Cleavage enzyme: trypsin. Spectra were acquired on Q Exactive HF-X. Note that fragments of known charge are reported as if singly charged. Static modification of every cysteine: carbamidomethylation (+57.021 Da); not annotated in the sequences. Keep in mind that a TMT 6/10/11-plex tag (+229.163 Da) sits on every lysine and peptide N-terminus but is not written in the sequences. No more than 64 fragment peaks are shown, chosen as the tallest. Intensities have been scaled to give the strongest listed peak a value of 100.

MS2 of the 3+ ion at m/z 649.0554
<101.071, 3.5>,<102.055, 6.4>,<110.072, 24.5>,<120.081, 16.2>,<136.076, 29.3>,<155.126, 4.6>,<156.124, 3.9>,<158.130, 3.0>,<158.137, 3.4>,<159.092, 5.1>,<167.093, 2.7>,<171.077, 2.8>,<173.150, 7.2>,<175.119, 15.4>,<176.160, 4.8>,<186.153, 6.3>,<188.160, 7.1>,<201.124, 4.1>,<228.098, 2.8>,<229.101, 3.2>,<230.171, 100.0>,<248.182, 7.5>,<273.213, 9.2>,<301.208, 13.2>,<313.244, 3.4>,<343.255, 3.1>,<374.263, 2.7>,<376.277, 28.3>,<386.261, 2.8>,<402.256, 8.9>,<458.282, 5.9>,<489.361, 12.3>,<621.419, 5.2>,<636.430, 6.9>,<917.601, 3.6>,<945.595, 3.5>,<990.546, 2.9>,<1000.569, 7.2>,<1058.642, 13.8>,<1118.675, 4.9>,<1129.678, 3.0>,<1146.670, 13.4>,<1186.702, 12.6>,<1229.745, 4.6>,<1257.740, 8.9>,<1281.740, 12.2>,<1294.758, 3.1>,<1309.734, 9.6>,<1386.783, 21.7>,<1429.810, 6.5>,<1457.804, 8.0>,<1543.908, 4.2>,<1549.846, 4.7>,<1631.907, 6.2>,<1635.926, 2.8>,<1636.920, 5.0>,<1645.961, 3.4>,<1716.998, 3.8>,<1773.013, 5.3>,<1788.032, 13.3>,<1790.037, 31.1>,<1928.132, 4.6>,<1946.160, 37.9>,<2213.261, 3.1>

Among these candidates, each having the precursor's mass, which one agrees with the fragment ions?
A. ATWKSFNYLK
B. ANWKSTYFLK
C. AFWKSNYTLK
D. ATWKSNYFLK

D, peptide ATWKSNYFLK. Number of matched b and y ions: 7 for A, 6 for B, 3 for C and 10 for D.

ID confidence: 0.99
Labelled peaks: 120.081: F immonium; 136.076: Y immonium; 159.092: W immonium; 230.171: intact tag; 273.213: a1; 301.208: b1; 374.263: a2; 376.277: y1; 402.256: b2; 489.361: y2; 636.430: y3; 917.601: a4; 945.595: b4; 1000.569: y6; 1118.675: a6; 1146.670: b6; 1281.740: a7; 1309.734: b7; 1543.908: y8